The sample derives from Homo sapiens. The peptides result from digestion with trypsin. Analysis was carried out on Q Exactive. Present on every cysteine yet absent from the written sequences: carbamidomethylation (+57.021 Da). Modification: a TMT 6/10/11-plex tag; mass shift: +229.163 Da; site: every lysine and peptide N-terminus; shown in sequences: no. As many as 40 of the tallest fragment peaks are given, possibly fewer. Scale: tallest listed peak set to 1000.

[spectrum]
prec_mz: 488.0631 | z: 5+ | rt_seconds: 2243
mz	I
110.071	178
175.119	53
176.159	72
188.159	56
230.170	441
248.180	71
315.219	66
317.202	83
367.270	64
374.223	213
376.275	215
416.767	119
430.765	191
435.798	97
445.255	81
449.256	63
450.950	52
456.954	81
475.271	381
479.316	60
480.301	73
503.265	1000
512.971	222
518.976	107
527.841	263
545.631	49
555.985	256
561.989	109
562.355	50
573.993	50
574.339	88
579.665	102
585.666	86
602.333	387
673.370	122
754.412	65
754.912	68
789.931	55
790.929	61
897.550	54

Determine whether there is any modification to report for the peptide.
Yes (phosphorylation on S11).

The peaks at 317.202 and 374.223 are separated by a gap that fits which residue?
Here the gap is 57.021, a match for glycine (G) with its residue mass of 57.021.

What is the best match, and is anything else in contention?
SGEVAEGEARS(+79.97)PSHKK
How sure: very strong, 98%

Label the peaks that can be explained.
[(376.275, "y1"), (367.270, "y2++"), (435.798, "y3++"), (479.316, "y4++"), (527.841, "y5++"), (545.631, "y10+++"), (317.202, "b1"), (374.223, "b2"), (503.265, "b3"), (602.333, "b4"), (673.370, "b5"), (562.355, "y6-H3PO4++"), (475.271, "a3"), (574.339, "a4"), (110.071, "immonium H"), (230.170, "cleaved tag")]

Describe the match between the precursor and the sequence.
The calculated m/z comes out at 488.0628, for an error of +0.5 ppm.

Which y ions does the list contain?
y1, y2, y3, y4, y5 and y10.

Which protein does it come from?
E3 SUMO-protein ligase CBX4 (CBX4, O00257), residues 281 to 296.